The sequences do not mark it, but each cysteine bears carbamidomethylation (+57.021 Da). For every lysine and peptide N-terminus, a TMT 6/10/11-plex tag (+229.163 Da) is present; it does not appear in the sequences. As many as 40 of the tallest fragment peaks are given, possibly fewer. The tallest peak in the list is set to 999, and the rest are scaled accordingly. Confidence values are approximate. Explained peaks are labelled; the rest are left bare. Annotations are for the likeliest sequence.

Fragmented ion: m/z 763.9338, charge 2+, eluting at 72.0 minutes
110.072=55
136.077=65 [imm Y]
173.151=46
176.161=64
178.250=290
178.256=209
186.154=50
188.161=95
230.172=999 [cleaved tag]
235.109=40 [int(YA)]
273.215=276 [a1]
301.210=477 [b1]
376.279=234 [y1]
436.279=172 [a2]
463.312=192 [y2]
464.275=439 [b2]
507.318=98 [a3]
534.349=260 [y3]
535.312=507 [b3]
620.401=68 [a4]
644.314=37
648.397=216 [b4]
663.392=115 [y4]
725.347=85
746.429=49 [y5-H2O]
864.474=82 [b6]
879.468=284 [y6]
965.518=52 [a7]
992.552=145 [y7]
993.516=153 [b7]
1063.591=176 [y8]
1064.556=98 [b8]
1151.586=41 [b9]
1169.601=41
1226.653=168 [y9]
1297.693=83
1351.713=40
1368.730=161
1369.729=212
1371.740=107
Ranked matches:
1. AYAIDTEASK | secure
Modified residues: only the fixed ones | Formula: C62[13C]8H113N13[15N]2O22 | Calculated mass: 1525.8394 Da | Precursor error: +9.0 ppm | Explained intensity: 77% | Cleavages seen: 8 of 9 | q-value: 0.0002 | Source protein: AAA ATPase central domain protein (Dhaf_3309, B8G2H7) | Protein positions: 223-232 | Protein's organism: Desulfitobacterium hafniense | Precursor neutral mass: 1525.853 Da

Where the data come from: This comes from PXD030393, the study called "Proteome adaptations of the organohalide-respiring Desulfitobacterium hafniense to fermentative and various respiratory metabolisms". The sample is from Desulfitobacterium hafniense DCB-2. Conditions of this sample: strain: DCB-2; material: cells; extract: OFF-Gel peptide fraction; fraction: 02. Protease: trypsin. The mass spectrometer used was Orbitrap Fusion Lumos, with HCD as the fragmentation method.